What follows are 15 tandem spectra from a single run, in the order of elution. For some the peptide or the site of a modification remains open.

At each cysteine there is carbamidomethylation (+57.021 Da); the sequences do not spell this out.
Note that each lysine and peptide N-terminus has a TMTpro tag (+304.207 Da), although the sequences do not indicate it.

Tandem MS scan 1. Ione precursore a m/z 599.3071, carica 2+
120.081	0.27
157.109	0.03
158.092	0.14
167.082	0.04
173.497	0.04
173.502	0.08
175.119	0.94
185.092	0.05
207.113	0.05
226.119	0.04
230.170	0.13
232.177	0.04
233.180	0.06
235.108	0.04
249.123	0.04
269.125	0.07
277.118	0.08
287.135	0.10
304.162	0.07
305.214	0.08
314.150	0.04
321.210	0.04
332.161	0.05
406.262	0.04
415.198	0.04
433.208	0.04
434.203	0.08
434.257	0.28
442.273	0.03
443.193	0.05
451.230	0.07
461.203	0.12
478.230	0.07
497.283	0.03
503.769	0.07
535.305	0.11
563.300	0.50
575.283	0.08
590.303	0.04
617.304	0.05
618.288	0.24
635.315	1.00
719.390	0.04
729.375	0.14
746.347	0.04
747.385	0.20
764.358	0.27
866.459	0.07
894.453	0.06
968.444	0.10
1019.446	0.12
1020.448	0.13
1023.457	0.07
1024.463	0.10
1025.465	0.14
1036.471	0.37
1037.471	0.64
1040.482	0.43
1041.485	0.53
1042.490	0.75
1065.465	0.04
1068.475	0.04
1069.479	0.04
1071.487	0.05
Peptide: EEPSFER
ID confidence: 0.98
PTMs: only the fixed ones
Calculated mass: 1196.5998 Da
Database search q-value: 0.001
Residues the ladder does not order: P3-S4
Peaks accounted for:
120.08  immonium F
157.11  y1-H2O
158.09  y1-NH3
167.08  internal PS-H2O
175.12  y1
185.09  internal PS
207.11  internal SF-CO
235.11  internal SF
249.12  internal FE-CO
277.12  internal FE
287.14  y2-NH3
304.16  y2
305.21  whole tag
314.15  internal PSF-H2O
332.16  internal PSF
406.26  a1
434.20  y3-NH3
434.26  b1
451.23  y3
461.20  internal EPSF
535.31  a2
563.30  b2
590.30  parent-H2O++
617.30  y5-H2O
618.29  y5-NH3
635.32  y5
719.39  a4
729.38  b4-H2O
746.35  y6-H2O
747.39  b4
764.36  y6
866.46  a5
894.45  b5

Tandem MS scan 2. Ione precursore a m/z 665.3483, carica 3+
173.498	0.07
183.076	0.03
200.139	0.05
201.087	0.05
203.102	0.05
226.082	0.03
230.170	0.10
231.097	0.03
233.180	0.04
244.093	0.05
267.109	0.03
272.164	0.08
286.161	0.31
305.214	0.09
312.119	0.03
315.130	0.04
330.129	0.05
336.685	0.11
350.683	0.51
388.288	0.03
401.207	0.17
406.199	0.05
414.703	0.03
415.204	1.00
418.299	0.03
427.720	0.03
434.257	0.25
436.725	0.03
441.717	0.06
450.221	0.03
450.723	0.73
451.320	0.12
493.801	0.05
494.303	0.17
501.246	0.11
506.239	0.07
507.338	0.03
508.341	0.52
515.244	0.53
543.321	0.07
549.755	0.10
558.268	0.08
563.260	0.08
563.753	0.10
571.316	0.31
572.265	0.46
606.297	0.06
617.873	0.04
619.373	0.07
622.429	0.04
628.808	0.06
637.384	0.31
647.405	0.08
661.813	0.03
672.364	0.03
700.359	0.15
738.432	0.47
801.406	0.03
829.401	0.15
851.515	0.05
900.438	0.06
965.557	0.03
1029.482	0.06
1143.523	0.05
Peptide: EHEEAENITEGK
ID confidence: 0.99
PTMs: only the fixed ones
Calculated mass: 1993.0249 Da
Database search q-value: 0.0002
Residues the ladder does not order: none
Peaks accounted for:
183.08  internal EA-H2O
201.09  internal EA
203.10  internal TE-CO
226.08  internal EN-H2O
231.10  internal TE
244.09  internal EN
267.11  internal HE
286.16  b2++
305.21  whole tag
312.12  internal EEA-H2O
315.13  internal AEN
330.13  internal EEA
350.68  b3++
406.20  b4-H2O++
415.20  b4++
434.26  b1
441.72  b5-H2O++
450.72  b5++
451.32  y1
506.24  b6-H2O++
508.34  y2
515.24  b6++
543.32  a2
563.26  b7-H2O++
563.75  b7-NH3++
571.32  b2
572.27  b7++
619.37  y3-H2O
628.81  b8++
637.38  y3
672.36  a3
700.36  b3
738.43  y4
801.41  a4
829.40  b4
851.52  y5
900.44  b5
965.56  y6
1029.48  b6
1143.52  b7

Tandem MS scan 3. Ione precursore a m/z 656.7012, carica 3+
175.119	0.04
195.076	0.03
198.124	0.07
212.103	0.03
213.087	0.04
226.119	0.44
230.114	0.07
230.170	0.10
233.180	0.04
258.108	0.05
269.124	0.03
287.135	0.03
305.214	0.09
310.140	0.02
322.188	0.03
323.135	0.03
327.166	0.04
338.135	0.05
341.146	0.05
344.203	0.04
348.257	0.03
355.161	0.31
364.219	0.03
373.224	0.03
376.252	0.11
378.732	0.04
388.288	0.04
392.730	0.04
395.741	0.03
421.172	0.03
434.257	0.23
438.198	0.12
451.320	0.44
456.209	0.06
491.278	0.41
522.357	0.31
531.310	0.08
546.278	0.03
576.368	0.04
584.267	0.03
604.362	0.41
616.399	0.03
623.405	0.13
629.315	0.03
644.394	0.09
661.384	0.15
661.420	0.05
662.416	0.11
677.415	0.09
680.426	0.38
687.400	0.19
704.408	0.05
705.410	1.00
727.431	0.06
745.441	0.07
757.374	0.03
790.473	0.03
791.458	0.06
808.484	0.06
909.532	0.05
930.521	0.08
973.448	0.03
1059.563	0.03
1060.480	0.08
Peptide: ADLTPQETQGTAK
ID confidence: 0.99
PTMs: only the fixed ones
Calculated mass: 1967.0821 Da
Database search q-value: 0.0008
Protein match: Breast carcinoma-amplified sequence 1 homolog (Bcas1, Q3ZB98)
Residues: 326-338
Organism: Rattus norvegicus
Residues the ladder does not order: P5-Q6
Peaks accounted for:
198.12  internal PQ-CO
212.10  internal TQ-H2O
226.12  internal PQ
230.11  internal TQ
258.11  internal QE
269.12  internal TQG-H2O
287.14  internal TQG
305.21  whole tag
327.17  internal TPQ
348.26  a1
355.16  internal PQE
376.25  b1
395.74  y5-H2O++
451.32  y1
456.21  internal TPQE
491.28  b2
522.36  y2
576.37  a3
584.27  internal PQETQ
604.36  b3
623.41  y3
662.42  y4-H2O
677.42  a4
680.43  y4
687.40  b4-H2O
705.41  b4
790.47  y5-H2O
791.46  y5-NH3
808.48  y5
909.53  y6
930.52  b6
1059.56  b7

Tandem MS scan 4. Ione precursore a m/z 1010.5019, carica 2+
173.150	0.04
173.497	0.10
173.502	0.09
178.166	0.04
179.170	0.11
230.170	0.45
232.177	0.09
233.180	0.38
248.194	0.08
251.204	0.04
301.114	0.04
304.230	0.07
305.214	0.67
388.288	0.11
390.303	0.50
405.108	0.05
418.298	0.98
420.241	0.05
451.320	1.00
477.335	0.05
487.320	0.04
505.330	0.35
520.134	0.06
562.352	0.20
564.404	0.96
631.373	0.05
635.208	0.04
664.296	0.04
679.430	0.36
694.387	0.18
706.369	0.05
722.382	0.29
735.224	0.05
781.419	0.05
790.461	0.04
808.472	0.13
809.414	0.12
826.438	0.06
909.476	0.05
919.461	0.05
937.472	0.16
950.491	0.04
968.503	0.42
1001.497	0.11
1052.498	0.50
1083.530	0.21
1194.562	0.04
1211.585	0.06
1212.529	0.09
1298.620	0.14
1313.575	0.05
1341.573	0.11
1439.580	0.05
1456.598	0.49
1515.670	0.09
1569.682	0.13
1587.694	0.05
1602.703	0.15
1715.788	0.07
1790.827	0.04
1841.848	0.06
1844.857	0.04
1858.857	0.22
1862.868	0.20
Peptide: LSGCSQDCEDLK
ID confidence: 0.99
PTMs: only the fixed ones
Calculated mass: 2018.9898 Da
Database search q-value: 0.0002
Protein match: Prolow-density lipoprotein receptor-related protein 1 (Lrp1, G3V928)
Residues: 2950-2961
Organism: Rattus norvegicus
Residues the ladder does not order: none
Peaks accounted for:
305.21  whole tag
390.30  a1
405.11  internal DCE
418.30  b1
451.32  y1
477.34  a2
487.32  b2-H2O
505.33  b2
520.13  internal DCED
562.35  b3
564.40  y2
679.43  y3
694.39  a4
722.38  b4
781.42  a5
790.46  y4-H2O
808.47  y4
809.41  b5
909.48  a6
919.46  b6-H2O
937.47  b6
950.49  y5-H2O
968.50  y5
1001.50  parent-H2O++
1052.50  b7
1083.53  y6
1194.56  y7-NH3
1211.59  y7
1212.53  b8
1298.62  y8
1313.58  a9
1341.57  b9
1439.58  b10-NH3
1456.60  b10
1515.67  y10
1569.68  b11
1602.70  y11

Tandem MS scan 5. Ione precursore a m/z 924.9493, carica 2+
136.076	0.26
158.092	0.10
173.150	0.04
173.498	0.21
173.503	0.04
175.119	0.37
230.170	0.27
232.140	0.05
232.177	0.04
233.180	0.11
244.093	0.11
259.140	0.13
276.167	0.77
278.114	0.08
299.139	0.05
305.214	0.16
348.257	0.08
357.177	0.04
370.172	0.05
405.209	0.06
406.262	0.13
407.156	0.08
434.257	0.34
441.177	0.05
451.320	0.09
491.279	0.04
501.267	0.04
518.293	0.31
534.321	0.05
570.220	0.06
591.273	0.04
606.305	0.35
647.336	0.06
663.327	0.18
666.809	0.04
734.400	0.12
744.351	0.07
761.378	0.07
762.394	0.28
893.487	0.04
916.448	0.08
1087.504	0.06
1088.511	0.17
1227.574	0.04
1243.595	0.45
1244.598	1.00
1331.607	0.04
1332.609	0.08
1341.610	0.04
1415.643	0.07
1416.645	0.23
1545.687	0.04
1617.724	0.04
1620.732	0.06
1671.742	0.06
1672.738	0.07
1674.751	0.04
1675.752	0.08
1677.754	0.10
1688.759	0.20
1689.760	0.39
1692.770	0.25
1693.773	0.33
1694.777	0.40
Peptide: EGDGVYYNELETR
ID confidence: 0.99
PTMs: only the fixed ones
Calculated mass: 1847.8862 Da
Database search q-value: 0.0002
Protein match: RNA polymerase II-associated factor 1 homolog (Paf1, Q4V886)
Residues: 317-329
Organism: Rattus norvegicus
Residues the ladder does not order: none
Peaks accounted for:
136.08  immonium Y
158.09  y1-NH3
175.12  y1
244.09  internal NE
259.14  y2-NH3
276.17  y2
278.11  internal YN
305.21  whole tag
357.18  internal NEL
405.21  y3
406.26  a1
407.16  internal YNE
434.26  b1
441.18  internal YYN
491.28  b2
501.27  y4-NH3
518.29  y4
570.22  internal YYNE
606.31  b3
647.34  y5
663.33  b4
734.40  a5
744.35  y6-NH3
761.38  y6
762.39  b5
1087.50  y8
1243.60  y10
1331.61  b9
1415.64  y12

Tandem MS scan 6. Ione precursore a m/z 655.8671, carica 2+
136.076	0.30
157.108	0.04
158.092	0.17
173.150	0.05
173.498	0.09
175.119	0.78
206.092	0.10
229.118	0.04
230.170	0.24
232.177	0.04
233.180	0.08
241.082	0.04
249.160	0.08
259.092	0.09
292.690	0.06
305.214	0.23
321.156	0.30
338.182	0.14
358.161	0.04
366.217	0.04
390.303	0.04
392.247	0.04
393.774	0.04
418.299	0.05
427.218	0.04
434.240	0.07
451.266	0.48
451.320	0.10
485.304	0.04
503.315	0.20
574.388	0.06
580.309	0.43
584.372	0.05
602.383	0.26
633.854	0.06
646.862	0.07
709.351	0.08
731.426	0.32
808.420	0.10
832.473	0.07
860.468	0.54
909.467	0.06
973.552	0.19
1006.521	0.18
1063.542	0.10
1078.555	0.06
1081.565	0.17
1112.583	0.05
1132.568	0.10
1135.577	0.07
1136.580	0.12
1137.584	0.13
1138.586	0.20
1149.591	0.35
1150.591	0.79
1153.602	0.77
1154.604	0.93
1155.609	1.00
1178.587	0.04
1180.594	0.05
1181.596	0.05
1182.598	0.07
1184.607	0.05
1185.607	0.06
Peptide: PTVEELYR
ID confidence: 0.99
PTMs: only the fixed ones
Calculated mass: 1309.7203 Da
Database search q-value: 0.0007
Residues the ladder does not order: none
Peaks accounted for:
136.08  immonium Y
157.11  y1-H2O
158.09  y1-NH3
175.12  y1
305.21  whole tag
321.16  y2-NH3
338.18  y2
358.16  internal VEE
434.24  y3-NH3
451.27  y3
485.30  b2-H2O
503.32  b2
574.39  a3
580.31  y4
584.37  b3-H2O
602.38  b3
646.86  parent-H2O++
709.35  y5
731.43  b4
808.42  y6
832.47  a5
860.47  b5
909.47  y7
973.55  b6

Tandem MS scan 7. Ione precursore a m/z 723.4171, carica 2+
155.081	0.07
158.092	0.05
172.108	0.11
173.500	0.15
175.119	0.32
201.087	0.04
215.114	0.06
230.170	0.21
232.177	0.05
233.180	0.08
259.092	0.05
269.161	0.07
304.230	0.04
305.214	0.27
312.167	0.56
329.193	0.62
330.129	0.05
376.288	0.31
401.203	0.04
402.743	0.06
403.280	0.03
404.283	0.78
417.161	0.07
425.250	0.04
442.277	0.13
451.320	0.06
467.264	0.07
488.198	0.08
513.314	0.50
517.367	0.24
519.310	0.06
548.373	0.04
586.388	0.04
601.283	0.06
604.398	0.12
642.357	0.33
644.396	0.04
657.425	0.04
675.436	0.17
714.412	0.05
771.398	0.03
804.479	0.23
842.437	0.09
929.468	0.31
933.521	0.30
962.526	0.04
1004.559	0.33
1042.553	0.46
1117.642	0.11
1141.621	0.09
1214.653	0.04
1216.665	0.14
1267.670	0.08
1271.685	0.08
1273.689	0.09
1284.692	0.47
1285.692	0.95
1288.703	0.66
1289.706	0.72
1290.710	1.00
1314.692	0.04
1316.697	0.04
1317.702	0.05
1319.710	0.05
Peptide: VISAEEALPGR
ID confidence: 0.99
PTMs: only the fixed ones
Calculated mass: 1444.8210 Da
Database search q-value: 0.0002
Protein match: Mitochondrial peptide methionine sulfoxide reductase (Msra, Q923M1)
Residues: 28-38
Organism: Rattus norvegicus
Residues the ladder does not order: P9-G10
Peaks accounted for:
155.08  internal PG
158.09  y1-NH3
175.12  y1
201.09  internal AE
215.11  y2-NH3
259.09  internal EE
305.21  whole tag
312.17  y3-NH3
329.19  y3
330.13  internal AEE
376.29  a1
401.20  internal ISAE
404.28  b1
417.16  internal SAEE
425.25  y4-NH3
442.28  y4
513.31  y5
517.37  b2
586.39  b3-H2O
604.40  b3
642.36  y6
657.43  b4-H2O
675.44  b4
714.41  parent-H2O++
771.40  y7
804.48  b5
842.44  y8
929.47  y9
933.52  b6
1004.56  b7
1042.55  y10
1117.64  b8

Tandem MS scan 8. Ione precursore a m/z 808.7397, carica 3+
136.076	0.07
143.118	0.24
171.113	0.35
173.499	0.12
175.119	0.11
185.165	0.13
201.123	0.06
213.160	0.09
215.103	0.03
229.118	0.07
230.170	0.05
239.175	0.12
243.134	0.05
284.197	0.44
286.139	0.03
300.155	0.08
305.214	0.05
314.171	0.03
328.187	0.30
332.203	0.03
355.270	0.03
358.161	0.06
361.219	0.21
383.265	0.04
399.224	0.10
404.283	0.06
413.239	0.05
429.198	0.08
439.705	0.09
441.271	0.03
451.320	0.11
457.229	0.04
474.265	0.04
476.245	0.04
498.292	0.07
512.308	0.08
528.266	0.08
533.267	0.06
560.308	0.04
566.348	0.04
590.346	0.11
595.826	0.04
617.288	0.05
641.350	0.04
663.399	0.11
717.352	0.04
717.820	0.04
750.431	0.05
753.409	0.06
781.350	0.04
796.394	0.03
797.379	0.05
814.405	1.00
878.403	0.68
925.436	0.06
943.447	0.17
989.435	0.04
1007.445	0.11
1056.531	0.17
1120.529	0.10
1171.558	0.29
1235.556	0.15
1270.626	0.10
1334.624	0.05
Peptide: VADYCENNYIQSPDK
ID confidence: 0.90
PTMs: only the fixed ones
Calculated mass: 2423.1924 Da
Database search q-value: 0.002
Protein match: Abl-interactor 2 (Abi2, A0ABK0L5F0)
Residues: 29-43
Organism: Rattus norvegicus
Residues the ladder does not order: A2-D3, C5-Q11
Peaks accounted for:
136.08  immonium Y
305.21  whole tag
332.20  y3++
404.28  b1
451.32  y1
566.35  y2
590.35  b3
663.40  y3
750.43  y4
753.41  b4

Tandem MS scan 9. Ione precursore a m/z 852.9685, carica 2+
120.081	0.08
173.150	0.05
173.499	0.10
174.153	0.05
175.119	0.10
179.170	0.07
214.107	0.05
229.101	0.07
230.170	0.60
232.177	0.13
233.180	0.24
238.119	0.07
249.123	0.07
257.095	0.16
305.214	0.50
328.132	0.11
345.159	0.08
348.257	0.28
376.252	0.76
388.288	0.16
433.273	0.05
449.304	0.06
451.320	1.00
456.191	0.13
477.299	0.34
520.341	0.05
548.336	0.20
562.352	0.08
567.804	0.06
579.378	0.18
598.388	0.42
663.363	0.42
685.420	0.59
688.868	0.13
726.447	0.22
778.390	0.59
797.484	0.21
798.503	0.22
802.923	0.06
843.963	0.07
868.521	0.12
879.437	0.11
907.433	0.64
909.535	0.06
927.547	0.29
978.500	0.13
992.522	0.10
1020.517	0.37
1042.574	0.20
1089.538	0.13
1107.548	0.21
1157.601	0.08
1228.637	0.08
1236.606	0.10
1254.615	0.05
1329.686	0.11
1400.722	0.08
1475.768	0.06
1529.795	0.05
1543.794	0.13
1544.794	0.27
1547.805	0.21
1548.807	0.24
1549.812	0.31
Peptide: ATADDELSFK
ID confidence: 0.99
PTMs: only the fixed ones
Calculated mass: 1703.9227 Da
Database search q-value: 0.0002
Protein match: Growth factor receptor-bound protein 2 (Grb2, P62994)
Residues: 11-20
Organism: Rattus norvegicus
Residues the ladder does not order: none
Peaks accounted for:
120.08  immonium F
305.21  whole tag
348.26  a1
376.25  b1
449.30  a2
451.32  y1
477.30  b2
520.34  a3
548.34  b3
598.39  y2
663.36  b4
685.42  y3
778.39  b5
798.50  y4
843.96  parent-H2O++
879.44  a6
907.43  b6
909.54  y5-H2O
927.55  y5
992.52  a7
1020.52  b7
1042.57  y6
1089.54  b8-H2O
1107.55  b8
1157.60  y7
1228.64  y8
1236.61  b9-H2O
1254.62  b9
1329.69  y9

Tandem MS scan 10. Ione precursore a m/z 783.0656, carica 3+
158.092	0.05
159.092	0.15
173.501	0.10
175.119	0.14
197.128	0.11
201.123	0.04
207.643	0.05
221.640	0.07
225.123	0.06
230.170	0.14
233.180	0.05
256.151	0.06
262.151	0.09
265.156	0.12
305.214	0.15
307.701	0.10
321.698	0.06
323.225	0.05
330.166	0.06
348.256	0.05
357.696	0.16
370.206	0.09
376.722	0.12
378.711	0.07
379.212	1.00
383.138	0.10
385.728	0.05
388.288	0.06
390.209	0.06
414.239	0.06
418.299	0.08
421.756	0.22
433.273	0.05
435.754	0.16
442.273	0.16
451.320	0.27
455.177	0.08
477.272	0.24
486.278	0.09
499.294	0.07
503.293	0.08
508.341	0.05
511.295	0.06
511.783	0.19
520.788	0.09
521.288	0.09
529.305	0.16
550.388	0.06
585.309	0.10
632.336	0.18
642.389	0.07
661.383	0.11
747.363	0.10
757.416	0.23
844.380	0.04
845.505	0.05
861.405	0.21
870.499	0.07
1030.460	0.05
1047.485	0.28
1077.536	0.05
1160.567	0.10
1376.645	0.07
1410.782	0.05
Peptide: HSIDITSELWNDELQSR
ID confidence: 0.99
PTMs: only the fixed ones
Calculated mass: 2346.1776 Da
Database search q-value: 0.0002
Protein match: Breast cancer metastasis-suppressor 1-like (Predicted), isoform CRA_b (Brms1l, B1WC78)
Residues: 173-189
Organism: Rattus norvegicus
Residues the ladder does not order: S7-E8
Peaks accounted for:
158.09  y1-NH3
159.09  immonium W
175.12  y1
201.12  internal SI
221.64  b1++
256.15  b2-H2O++
262.15  y2
265.16  b2++
305.21  whole tag
321.70  b3++
330.17  internal DIT
370.21  b4-H2O++
379.21  b4++
390.21  y3
435.75  b5++
442.27  b1
477.27  b6-H2O++
486.28  b6++
503.29  y4
511.30  b2-H2O
520.79  b7-H2O++
521.29  b7-H2O++ iso1
529.31  b2
585.31  b8-H2O++
632.34  y5
642.39  b3
747.36  y6
757.42  b4
844.38  y7-NH3
861.41  y7
870.50  b5
1030.46  y8-NH3
1047.49  y8
1160.57  y9
1376.65  y11

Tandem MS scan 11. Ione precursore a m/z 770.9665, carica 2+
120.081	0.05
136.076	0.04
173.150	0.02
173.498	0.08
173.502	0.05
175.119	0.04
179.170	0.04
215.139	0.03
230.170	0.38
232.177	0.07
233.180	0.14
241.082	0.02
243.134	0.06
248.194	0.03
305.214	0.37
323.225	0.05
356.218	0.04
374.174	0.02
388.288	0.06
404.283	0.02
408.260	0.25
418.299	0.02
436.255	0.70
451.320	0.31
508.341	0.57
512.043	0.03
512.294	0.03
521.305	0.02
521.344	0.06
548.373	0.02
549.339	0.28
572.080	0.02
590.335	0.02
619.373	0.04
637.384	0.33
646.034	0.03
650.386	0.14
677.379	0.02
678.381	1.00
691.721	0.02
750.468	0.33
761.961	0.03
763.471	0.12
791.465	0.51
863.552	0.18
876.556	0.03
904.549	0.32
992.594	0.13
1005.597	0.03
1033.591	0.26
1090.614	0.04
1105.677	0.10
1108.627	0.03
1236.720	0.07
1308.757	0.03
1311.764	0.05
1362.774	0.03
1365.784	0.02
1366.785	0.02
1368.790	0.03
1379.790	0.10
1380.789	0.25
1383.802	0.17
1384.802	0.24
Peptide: MLEILEGK
ID confidence: 0.99
PTMs: only the fixed ones
Calculated mass: 1539.9191 Da
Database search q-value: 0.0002
Residues the ladder does not order: none
Peaks accounted for:
215.14  internal LE-CO
243.13  internal LE
305.21  whole tag
356.22  internal LEI
408.26  a1
436.26  b1
451.32  y1
508.34  y2
521.34  a2
549.34  b2
619.37  y3-H2O
637.38  y3
650.39  a3
678.38  b3
750.47  y4
761.96  parent-H2O++
763.47  a4
791.47  b4
863.55  y5
876.56  a5
904.55  b5
992.59  y6
1005.60  a6
1033.59  b6
1090.61  b7
1105.68  y7

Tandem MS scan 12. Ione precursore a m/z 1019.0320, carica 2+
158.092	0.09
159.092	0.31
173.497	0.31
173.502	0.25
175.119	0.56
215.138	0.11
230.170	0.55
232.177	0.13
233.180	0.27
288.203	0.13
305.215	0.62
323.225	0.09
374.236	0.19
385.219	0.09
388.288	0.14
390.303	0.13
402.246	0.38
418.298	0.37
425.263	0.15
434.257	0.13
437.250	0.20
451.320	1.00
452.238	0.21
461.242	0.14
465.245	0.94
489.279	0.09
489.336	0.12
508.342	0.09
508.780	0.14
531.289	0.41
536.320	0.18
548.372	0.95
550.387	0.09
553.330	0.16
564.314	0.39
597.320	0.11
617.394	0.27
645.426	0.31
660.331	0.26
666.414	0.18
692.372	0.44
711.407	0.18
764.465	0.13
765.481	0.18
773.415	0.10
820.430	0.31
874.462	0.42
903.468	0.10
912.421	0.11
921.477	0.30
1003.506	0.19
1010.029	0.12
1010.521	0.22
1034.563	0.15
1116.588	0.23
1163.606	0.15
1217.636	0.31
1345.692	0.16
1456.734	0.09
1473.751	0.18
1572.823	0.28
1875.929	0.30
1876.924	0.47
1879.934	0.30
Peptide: CVQQTIETIEENIR
ID confidence: 0.99
PTMs: only the fixed ones
Calculated mass: 2036.0533 Da
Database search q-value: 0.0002
Protein match: Endoplasmic reticulum aminopeptidase 1 (Erap1, Q9JJ22)
Residues: 896-909
Organism: Rattus norvegicus
Residues the ladder does not order: none
Peaks accounted for:
158.09  y1-NH3
175.12  y1
215.14  internal TI
288.20  y2
305.22  whole tag
385.22  y3-NH3
402.25  y3
437.25  a1
465.25  b1
531.29  y4
536.32  a2
564.31  b2
660.33  y5
692.37  b3
773.42  y6
820.43  b4
874.46  y7
903.47  b5-H2O
921.48  b5
1003.51  y8
1010.03  parent-H2O++
1010.52  parent-NH3++
1034.56  b6
1116.59  y9
1163.61  b7
1217.64  y10
1345.69  y11
1456.73  y12-NH3
1473.75  y12
1572.82  y13

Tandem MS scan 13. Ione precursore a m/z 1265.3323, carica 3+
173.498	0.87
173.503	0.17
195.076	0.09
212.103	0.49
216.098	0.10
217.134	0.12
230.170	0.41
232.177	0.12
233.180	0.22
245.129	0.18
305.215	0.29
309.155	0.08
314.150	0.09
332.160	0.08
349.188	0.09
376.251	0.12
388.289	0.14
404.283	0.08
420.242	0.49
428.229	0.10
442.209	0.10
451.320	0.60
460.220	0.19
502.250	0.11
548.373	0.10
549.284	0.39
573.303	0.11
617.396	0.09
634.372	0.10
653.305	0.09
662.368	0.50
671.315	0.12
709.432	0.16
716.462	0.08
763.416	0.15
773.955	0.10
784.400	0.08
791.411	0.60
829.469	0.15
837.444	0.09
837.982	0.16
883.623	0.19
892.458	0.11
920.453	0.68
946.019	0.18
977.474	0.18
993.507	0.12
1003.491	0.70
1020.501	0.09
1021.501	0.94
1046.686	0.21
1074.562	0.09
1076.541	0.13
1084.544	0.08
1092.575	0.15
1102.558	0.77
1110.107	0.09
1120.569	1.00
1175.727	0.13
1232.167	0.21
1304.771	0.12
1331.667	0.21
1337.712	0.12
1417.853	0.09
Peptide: DELEETVPNPFSQLTDQELEEYKK
ID confidence: 0.99
PTMs: only the fixed ones
Calculated mass: 3792.9767 Da
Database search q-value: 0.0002
Protein match: Beta-adducin (Add2, Q05764)
Residues: 547-570
Organism: Rattus norvegicus
Residues the ladder does not order: P8-N9, P10-F11, S12-L14, T15-D16
Peaks accounted for:
212.10  internal PN
216.10  internal SQ
217.13  internal PF-CO
245.13  internal PF
305.22  whole tag
309.16  internal PNP
314.15  internal PFS-H2O
332.16  internal PFS
420.24  b1
451.32  y1
460.22  internal PFSQ
549.28  b2
573.30  internal PFSQL
634.37  a3
662.37  b3
671.32  internal PNPFSQ
709.43  y6++
763.42  a4
773.96  y7++
791.41  b4
829.47  y8-NH3++
837.98  y8++
883.62  y2
892.46  a5
920.45  b5
946.02  y10++
993.51  a6
1003.49  b6-H2O
1021.50  b6
1046.69  y3
1092.58  a7
1102.56  b7-H2O
1110.11  y13++
1120.57  b7
1175.73  y4
1232.17  y15++
1304.77  y5
1331.67  b9
1337.71  y17++
1417.85  y6

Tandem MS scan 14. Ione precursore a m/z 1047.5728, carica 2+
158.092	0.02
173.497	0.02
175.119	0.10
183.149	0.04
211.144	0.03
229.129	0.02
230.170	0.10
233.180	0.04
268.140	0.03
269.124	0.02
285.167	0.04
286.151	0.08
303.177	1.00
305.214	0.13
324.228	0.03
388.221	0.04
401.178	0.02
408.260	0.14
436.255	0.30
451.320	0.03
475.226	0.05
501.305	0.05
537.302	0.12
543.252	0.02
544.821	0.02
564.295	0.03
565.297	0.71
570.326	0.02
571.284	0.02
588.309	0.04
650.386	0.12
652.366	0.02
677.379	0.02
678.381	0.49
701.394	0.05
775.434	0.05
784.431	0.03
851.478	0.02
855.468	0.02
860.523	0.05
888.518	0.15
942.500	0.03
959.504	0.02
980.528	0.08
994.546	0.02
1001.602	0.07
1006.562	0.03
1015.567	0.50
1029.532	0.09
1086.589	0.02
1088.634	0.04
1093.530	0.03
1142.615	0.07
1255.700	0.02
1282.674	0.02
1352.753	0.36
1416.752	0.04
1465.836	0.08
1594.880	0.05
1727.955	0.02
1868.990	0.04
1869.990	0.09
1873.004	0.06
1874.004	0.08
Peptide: MELPIISSAM[+15.9949]LIGDQR
ID confidence: 0.90
PTMs: oxidation on M10
Calculated mass: 2093.1185 Da
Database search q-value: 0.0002
Protein match: Long-chain-fatty-acid--CoA ligase ACSBG1 (Acsbg1, Q924N5)
Residues: 586-601
Organism: Rattus norvegicus
Residues the ladder does not order: S8-M10, G13-D14
Peaks accounted for:
158.09  y1-NH3
175.12  y1
183.15  internal LP-CO
211.14  internal LP
285.17  y2-H2O
286.15  y2-NH3
303.18  y2
305.21  whole tag
324.23  internal LPI
401.18  y3-NH3
408.26  a1
436.26  b1
475.23  y4
537.30  a2
565.30  b2
571.28  y5-NH3
588.31  y5
650.39  a3
678.38  b3
701.39  y6
775.43  b4
784.43  y7-CH4SO
855.47  y8-CH4SO
860.52  a5
888.52  b5
942.50  y9-CH4SO
1001.60  b6
1015.57  parent-CH4SO++
1029.53  y10-CH4SO
1088.63  b7
1093.53  y10
1142.62  y11-CH4SO
1255.70  y12-CH4SO
1352.75  y13-CH4SO
1416.75  y13
1465.84  y14-CH4SO
1594.88  y15-CH4SO
1727.96  b14-CH4SO

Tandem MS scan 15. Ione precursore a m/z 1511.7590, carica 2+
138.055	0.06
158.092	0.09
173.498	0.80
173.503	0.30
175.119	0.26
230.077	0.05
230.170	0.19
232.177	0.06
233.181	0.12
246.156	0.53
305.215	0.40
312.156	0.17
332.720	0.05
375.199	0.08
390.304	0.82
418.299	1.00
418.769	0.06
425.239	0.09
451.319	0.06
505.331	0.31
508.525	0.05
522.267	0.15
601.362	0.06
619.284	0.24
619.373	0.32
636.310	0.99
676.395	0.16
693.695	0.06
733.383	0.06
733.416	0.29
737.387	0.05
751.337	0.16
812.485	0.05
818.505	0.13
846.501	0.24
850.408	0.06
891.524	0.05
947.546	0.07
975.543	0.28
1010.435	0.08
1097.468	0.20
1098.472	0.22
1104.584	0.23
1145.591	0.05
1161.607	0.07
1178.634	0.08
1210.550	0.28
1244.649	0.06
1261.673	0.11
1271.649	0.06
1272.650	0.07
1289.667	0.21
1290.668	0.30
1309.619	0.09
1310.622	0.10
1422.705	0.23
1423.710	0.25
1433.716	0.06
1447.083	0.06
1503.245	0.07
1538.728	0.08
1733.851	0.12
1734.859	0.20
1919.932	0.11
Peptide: ISNGGLEEGQPVDLVLSCVDNFEAR
ID confidence: 0.50
Runners-up: LSNGGLEEGQPVDLVLSCVDNFEAR 0.50
Mass alone cannot separate the I and L versions.
Peaks accounted for, taking the likeliest candidate:
158.09  y1-NH3
175.12  y1
230.08  internal DN
246.16  y2
305.22  whole tag
312.16  internal PVD
375.20  y3
390.30  a1
418.30  b1
425.24  internal PVDL
505.33  b2
522.27  y4
601.36  b3-H2O
619.28  y5-NH3
619.37  b3
636.31  y5
676.40  b4
733.42  b5
751.34  y6
818.51  a6
846.50  b6
850.41  y7
947.55  a7
975.54  b7
1010.44  y8
1097.47  y9
1098.47  y9 iso1
1104.58  b8
1161.61  b9
1210.55  y10
1261.67  a10
1271.65  b10-H2O
1272.65  b10-NH3
1289.67  b10
1290.67  b10 iso1
1309.62  y11
1310.62  y11 iso1
1422.71  y12
1423.71  y12 iso1
1503.25  parent-NH3++
1733.85  y15
1734.86  y15 iso1

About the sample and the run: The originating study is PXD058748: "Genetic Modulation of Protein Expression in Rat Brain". Organism(s): Rattus norvegicus. The sample: material: whole brain. Protein digestion was performed with trypsin. Mass spectrometer Orbitrap Fusion, fragmentation HCD.